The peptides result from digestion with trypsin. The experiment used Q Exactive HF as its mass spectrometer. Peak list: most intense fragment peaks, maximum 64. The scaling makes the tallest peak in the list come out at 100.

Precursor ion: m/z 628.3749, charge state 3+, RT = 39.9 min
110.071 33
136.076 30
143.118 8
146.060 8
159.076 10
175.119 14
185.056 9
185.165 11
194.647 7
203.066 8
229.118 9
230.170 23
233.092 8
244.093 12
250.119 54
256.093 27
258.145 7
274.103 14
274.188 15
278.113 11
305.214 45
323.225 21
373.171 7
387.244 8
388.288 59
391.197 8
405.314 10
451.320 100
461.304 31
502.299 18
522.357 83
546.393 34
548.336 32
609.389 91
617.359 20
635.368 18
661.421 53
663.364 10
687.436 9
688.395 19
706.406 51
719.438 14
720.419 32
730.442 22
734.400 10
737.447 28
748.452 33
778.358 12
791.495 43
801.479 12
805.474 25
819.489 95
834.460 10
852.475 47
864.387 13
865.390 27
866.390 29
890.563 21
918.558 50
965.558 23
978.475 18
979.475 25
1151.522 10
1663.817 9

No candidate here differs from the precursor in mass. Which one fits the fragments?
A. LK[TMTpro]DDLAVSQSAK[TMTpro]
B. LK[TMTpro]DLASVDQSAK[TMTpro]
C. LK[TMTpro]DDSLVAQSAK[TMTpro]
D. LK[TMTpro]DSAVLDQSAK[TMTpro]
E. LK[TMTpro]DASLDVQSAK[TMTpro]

The answer is LK[TMTpro]DSAVLDQSAK[TMTpro], option D.

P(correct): 99%
Peak assignments:
451.320 y1
522.357 y2
609.389 y3
737.447 y4
852.475 y5
965.558 y6
546.393 b2
661.421 b3
748.452 b4
819.489 b5
918.558 b6
719.438 y4-H2O
720.419 y4-NH3
834.460 y5-H2O
730.442 b4-H2O
801.479 b5-H2O
791.495 a5
890.563 a6
159.076 internal SA
185.056 internal DS-H2O
203.066 internal DS
229.118 internal LD
244.093 internal DQ
256.093 internal DSA-H2O
258.145 internal SAV
274.103 internal DSA
373.171 internal DSAV
548.336 internal K[TMTpro]D
617.359 internal K[TMTpro]DS-H2O
635.368 internal K[TMTpro]DS
706.406 internal K[TMTpro]DSA
305.214 whole tag